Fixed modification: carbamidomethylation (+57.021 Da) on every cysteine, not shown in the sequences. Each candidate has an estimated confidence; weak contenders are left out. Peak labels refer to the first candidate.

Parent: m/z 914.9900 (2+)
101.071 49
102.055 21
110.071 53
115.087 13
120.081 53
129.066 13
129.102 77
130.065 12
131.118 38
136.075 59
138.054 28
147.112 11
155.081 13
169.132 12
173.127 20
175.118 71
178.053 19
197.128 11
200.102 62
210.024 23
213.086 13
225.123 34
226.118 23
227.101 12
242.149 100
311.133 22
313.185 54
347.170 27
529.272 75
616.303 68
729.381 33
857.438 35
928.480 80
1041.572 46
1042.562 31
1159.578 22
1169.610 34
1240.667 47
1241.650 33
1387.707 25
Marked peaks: 175.118 [y1+], 529.272 [y4+], 616.303 [y5+], 729.381 [y6+], 857.438 [y7+], 928.480 [y8+], 1041.572 [y9+], 1169.610 [y10+], 1240.667 [y11+], 1387.707 [y12+], 242.149 [b2+], 313.185 [b3+], 225.123 [b2-NH3+], 200.102 [internal QA], 226.118 [internal PQ], 347.170 [internal AQF], 101.071 [Q immonium], 102.055 [E immonium], 120.081 [F immonium]
ID: IQAQFAQLAQLSPQER picked at isotope +1 [0.90]
Calculated mass: 1826.9639 Da
Cleavages seen: 12 of 15
Protein match: Signal transducer and activator of transcription 5A (STAT5A, P42229)
Measured neutral mass: 1827.965 Da (M+1 peak)
Order not fixed by the main ion series: I1-Q2, P13-E15

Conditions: The sample was obtained from Homo sapiens. Sample details: material: peripheral blood mononuclear cells; treatment: inflammatory stimulation; extract: cytoplasmic protein fraction; method: Q Exactive, shotgun LC-MS/MS. The protease here was trypsin. For these spectra the fragmentation method was HCD.